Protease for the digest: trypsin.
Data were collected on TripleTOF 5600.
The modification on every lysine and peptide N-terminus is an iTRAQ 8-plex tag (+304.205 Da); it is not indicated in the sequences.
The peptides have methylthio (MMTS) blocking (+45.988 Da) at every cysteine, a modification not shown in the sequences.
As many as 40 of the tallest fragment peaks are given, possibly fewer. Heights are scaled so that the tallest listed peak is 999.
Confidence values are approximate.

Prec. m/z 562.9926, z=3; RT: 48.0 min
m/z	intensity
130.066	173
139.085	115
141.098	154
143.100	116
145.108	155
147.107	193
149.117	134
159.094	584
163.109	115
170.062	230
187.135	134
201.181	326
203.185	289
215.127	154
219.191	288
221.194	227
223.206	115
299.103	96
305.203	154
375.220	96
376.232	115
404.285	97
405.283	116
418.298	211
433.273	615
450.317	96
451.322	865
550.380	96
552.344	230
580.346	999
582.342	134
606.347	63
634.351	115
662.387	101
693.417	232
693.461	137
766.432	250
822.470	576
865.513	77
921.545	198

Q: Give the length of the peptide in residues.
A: Peptide length = 8 residues.

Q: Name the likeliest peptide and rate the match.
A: QFLEVWEK
Posterior probability: 0.99

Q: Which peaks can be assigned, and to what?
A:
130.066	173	?
139.085	115	?
141.098	154	?
143.100	116	?
145.108	155	?
147.107	193	?
149.117	134	?
159.094	584	Imm-W
163.109	115	?
170.062	230	?
187.135	134	?
201.181	326	?
203.185	289	?
215.127	154	?
219.191	288	?
221.194	227	?
223.206	115	?
299.103	96	?
305.203	154	?
375.220	96	?
376.232	115	?
404.285	97	?
405.283	116	a1
418.298	211	?
433.273	615	b1
450.317	96	?
451.322	865	y1
550.380	96	?
552.344	230	a2
580.346	999	b2
582.342	134	?
606.347	63	?
634.351	115	?
662.387	101	?
693.417	232	b3
693.461	137	?
766.432	250	y3
822.470	576	b4
865.513	77	y4
921.545	198	b5

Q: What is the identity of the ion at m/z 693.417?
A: You are looking at b3 at m/z 693.417, which corresponds to the first 3 residues (QFL), charge 1+.